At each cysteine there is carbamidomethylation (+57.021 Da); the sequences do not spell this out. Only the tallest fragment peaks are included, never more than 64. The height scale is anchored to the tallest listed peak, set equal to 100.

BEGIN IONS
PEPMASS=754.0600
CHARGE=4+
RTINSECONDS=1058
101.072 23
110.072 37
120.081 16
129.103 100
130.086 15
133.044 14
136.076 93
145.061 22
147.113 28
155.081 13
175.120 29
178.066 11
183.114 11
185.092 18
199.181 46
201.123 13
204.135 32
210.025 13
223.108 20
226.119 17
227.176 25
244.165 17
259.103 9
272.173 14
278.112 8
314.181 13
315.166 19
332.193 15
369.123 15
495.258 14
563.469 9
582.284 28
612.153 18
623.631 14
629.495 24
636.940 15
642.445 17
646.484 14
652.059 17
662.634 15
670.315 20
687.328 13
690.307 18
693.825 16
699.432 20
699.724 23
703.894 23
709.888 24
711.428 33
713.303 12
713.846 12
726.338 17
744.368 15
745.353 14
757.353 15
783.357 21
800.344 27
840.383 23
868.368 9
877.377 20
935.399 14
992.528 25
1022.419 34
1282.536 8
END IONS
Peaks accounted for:
  101.072 Q immonium
  110.072 H immonium
  129.103 y1-18
  130.086 y1-17
  136.076 Y immonium
  145.061 b2
  147.113 y1
  204.135 y2
  259.103 int(GSGG)
  278.112 int(GGY)
  314.181 y3-18
  315.166 y3-17
  332.193 y3
  495.258 y4
  582.284 y5
  726.338 y7
  783.357 y8
  800.344 y18^2
  840.383 y9
  868.368 y20-18^2
  877.377 y20^2
Assignment: SGGN(+0.98)SYGSGGASYNPGSHGGYGGGSGGGSSYQGK
How sure: 50%
Other possibilities: SGGNSYGSGGASYN(+0.98)PGSHGGYGGGSGGGSSYQGK [35%]
Taxon: Homo sapiens | Observed mass: 3012.211 Da

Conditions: Sample: Homo sapiens. Conditions of this sample: material: peripheral blood mononuclear cells; treatment: inflammatory stimulation plus dexamethasone; extract: nuclear proteins; method: Q Exactive LC-MS/MS. The digesting enzyme was trypsin. Which fragmentation method? HCD.